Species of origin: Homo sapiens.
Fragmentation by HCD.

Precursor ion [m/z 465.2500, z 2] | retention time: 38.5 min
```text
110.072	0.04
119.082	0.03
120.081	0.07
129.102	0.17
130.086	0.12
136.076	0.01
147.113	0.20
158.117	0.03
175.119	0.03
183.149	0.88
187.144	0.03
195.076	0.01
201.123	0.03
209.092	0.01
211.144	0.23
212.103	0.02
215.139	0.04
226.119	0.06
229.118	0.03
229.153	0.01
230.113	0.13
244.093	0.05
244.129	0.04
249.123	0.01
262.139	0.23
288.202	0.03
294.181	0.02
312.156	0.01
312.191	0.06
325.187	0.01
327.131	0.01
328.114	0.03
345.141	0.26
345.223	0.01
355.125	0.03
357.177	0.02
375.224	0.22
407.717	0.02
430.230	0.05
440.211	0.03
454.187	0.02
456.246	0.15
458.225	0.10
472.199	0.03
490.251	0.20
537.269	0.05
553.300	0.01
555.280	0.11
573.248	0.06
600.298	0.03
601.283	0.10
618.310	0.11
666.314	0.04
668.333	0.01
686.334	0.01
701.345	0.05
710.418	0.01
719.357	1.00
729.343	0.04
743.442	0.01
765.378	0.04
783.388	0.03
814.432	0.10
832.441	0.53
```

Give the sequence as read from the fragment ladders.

The precursor's neutral mass is 928.485 Da, given m/z 465.2500 and charge 2+.

Stepping through the y ions from the C-terminus, beginning from water plus a proton (19.018):
y1 147.113: +128.095 = K
y2 262.139: +115.026 = D
y3 375.224: +113.085 = L/I
y4 490.251: +115.027 = D
y5 618.310: +128.059 = Q
y6 719.357: +101.047 = T
y7 832.441: +113.084 = L/I
Gap from the last y ion to MH+: 97.05 = P

b ladder (N-terminus first), start = proton (1.007):
b2 211.144: +210.137 = perhaps L/I + P (order unknown)
b3 312.191: +101.047 = T
b5 555.280: +243.089 = perhaps D + Q, or E + N, or G + W (order unknown)
b7 783.388: +228.108 = perhaps D + L/I, or E + V, or M + P (order unknown)
From the last b ion to the whole peptide (MH+, less water): 128.09 = K

The matching peptide is PLTQDLDK; 928.487 Da is its calculated mass. Note that the steps do not separate L from I.

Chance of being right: 99%
Marked peaks: 147.113 [y1]; 262.139 [y2]; 375.224 [y3]; 490.251 [y4]; 618.310 [y5]; 719.357 [y6]; 832.441 [y7]; 211.144 [b2]; 312.191 [b3]; 555.280 [b5]; 783.388 [b7]; 129.102 [y1-H2O]; 130.086 [y1-NH3]; 244.129 [y2-H2O]; 600.298 [y5-H2O]; 601.283 [y5-NH3]; 701.345 [y6-H2O]; 814.432 [y7-H2O]; 407.717 [y7-H2O(2+)]; 294.181 [b3-H2O]; 537.269 [b5-H2O]; 765.378 [b7-H2O]; 183.149 [a2]; 456.246 [prec-H2O(2+)]; 187.144 [LT-CO internal]; 201.123 [DL-CO internal]; 212.103 [TQ-H2O internal]; 215.139 [LT internal]; 229.118 [DL internal]; 230.113 [TQ internal]; 244.093 [QD internal]; 327.131 [TQD-H2O internal]; 345.141 [TQD internal]; 357.177 [QDL internal]; 458.225 [LTQD internal]